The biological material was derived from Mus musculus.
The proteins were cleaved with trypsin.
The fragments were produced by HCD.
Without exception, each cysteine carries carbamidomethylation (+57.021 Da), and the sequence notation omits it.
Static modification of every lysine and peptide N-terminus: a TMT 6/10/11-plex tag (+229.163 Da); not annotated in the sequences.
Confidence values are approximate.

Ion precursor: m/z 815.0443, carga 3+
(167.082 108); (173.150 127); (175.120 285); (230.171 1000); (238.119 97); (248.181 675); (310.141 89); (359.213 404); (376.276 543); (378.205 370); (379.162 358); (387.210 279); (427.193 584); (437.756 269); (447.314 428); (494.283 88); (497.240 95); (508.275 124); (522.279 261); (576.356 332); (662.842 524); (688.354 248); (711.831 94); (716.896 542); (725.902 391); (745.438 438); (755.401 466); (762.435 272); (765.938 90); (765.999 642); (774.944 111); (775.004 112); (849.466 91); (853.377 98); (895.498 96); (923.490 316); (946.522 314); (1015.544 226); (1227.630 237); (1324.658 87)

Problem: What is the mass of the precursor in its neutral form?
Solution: 2442.111 Da, i.e. (m/z − 1.00728) × 3.

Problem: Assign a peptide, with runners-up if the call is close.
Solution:
1. QRS[Phospho]GDPAPPDS[Phospho]PSWEAK - 0.99

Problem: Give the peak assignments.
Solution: cleaved tag = 230.171, int PPD = 310.141, y1 = 376.276, b5-H3PO4++ = 378.205, b5++ = 427.193, y2 = 447.314, y7-H3PO4++ = 508.275, y3 = 576.356, y10-H3PO4++ = 662.842, y10++ = 711.831, b5-H3PO4 = 755.401, y4 = 762.435, y5 = 849.466, b5 = 853.377, b7-H3PO4 = 923.490, y6 = 946.522, y7-H3PO4 = 1015.544, y9-H3PO4 = 1227.630

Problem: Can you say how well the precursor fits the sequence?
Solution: +3.6 ppm, based on a calculated m/z of 815.0414.